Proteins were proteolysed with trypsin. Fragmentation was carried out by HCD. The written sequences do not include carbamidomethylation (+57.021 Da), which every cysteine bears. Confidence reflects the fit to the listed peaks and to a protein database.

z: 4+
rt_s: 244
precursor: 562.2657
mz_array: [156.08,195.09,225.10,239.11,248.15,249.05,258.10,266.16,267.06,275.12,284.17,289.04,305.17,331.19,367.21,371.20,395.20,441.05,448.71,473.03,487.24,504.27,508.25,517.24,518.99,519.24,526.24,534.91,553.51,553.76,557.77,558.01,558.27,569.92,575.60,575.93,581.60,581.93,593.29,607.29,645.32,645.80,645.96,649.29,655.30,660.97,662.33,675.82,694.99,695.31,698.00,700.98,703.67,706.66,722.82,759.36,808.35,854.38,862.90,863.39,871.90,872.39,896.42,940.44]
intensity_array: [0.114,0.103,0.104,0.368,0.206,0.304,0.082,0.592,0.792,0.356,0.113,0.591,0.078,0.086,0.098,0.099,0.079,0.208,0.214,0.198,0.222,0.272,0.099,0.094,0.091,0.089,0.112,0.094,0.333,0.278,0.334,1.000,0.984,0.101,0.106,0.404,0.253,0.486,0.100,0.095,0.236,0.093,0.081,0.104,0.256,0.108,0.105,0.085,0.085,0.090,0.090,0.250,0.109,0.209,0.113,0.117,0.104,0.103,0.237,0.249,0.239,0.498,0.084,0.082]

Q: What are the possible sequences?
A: HKTHPSNHHHHHNHHSHK
Certainty: almost certain

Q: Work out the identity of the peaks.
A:
248.15: b2-H2O
266.16: b2
284.17: y2
367.21: b3
371.20: y3
448.71: y7++
487.24: b4-NH3
504.27: b4
508.25: y4
517.24: y8++
557.77: prec-H2O++++
558.01: prec-NH3++++
558.27: prec-NH3++++ M+1
581.60: y14+++
581.93: y14+++ M+1
607.29: b10++
645.32: y5
645.80: y10-NH3++
660.97: y16+++
675.82: b11++
703.67: y17+++
722.82: y11++
759.36: y6
862.90: y14-H2O++
863.39: y14-NH3++
871.90: y14++
872.39: y14++ M+1
896.42: y7
940.44: y15++

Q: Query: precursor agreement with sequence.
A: The expected m/z is 562.2673, making the error -2.8 ppm.

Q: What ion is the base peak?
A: The signal at m/z 558.01 corresponds to prec-NH3++++, namely the whole peptide after loss of ammonia.

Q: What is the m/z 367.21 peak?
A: At m/z 367.21: b3, corresponding to the first 3 residues (HKT), charge 1+.

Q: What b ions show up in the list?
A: b2, b3, b4, b10 and b11.